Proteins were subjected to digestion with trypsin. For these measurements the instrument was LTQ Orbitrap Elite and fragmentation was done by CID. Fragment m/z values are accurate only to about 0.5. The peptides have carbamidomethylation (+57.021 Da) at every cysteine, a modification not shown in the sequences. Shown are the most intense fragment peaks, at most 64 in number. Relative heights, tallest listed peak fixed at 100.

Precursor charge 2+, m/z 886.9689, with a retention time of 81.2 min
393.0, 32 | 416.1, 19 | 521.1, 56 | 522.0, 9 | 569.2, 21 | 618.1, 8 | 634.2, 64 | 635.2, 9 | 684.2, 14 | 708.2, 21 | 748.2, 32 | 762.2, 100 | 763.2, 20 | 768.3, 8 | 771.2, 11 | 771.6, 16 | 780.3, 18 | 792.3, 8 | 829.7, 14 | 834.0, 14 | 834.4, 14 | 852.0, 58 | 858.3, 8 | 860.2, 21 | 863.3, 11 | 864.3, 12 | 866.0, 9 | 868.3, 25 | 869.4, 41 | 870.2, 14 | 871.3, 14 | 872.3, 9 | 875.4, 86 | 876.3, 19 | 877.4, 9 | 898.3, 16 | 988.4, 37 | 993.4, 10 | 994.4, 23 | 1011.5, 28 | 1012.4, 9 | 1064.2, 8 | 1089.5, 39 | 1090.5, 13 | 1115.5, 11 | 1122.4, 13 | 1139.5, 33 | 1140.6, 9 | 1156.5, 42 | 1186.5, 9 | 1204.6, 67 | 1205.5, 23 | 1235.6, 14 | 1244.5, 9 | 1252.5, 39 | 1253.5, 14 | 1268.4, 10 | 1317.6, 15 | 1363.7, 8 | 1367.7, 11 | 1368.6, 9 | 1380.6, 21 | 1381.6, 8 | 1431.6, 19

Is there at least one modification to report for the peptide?
No modification to report.

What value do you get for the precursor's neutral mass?
1771.923 Da, calculated as (m/z − 1.00728) × 2.

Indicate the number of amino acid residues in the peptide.
The peptide is 15 residues long.

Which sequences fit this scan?
* VNQNLDTLLQIQSMR: 99%

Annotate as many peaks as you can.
[(393.0, "y3"), (521.1, "y4"), (522.0, "y4 iso1"), (569.2, "b5"), (634.2, "y5"), (635.2, "y5 iso1"), (684.2, "b6"), (762.2, "y6"), (763.2, "y6 iso1"), (768.3, "b7-NH3"), (780.3, "y13++"), (858.3, "y7-NH3"), (875.4, "y7"), (876.3, "y7 iso1"), (898.3, "b8"), (988.4, "y8"), (993.4, "b9-H2O"), (994.4, "b9-NH3"), (1011.5, "b9"), (1012.4, "b9 iso1"), (1089.5, "y9"), (1090.5, "y9 iso1"), (1122.4, "b10-NH3"), (1139.5, "b10"), (1140.6, "b10 iso1"), (1186.5, "y10-H2O"), (1204.6, "y10"), (1205.5, "y10 iso1"), (1235.6, "b11-NH3"), (1252.5, "b11"), (1253.5, "b11 iso1"), (1317.6, "y11"), (1363.7, "b12-NH3"), (1380.6, "b12"), (1381.6, "b12 iso1"), (1431.6, "y12")]